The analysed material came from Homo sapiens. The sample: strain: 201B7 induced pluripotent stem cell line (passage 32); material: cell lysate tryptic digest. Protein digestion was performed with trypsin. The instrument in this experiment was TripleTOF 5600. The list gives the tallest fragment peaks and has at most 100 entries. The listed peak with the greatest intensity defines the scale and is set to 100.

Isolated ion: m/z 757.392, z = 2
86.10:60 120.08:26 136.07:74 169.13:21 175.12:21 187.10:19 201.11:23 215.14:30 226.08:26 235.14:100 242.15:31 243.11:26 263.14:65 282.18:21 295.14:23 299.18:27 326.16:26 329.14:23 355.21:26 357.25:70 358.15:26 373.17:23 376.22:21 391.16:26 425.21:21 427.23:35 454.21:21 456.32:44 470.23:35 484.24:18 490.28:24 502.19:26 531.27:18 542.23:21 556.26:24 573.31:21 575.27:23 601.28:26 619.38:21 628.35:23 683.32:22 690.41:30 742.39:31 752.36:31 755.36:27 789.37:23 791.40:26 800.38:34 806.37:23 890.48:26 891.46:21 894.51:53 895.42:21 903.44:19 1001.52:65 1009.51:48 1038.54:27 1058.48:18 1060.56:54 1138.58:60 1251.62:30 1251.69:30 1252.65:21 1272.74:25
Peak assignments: 357.25 y3, 456.32 y4, 619.38 y5, 894.51 y8, 1138.58 y10, 263.14 b2, 376.22 b3, 895.42 b8, 1058.48 b9, 806.37 b7-H2O, 235.14 a2, 391.16 int DGFA, 86.10 immonium L/I, 120.08 immonium F, 136.07 immonium Y
Suggested sequence: VYLEDGFAYVPLK (prob. 0.99)
PTMs: none; Molecular formula: C74H108N14O20; Cleavages seen: 6 of 12; Source protein: DNA primase large subunit (PRIM2, P49643); Position in protein: 200-212; Order not fixed by the main ion series: V1-Y2, E4-D5, G6-A8, P11-K13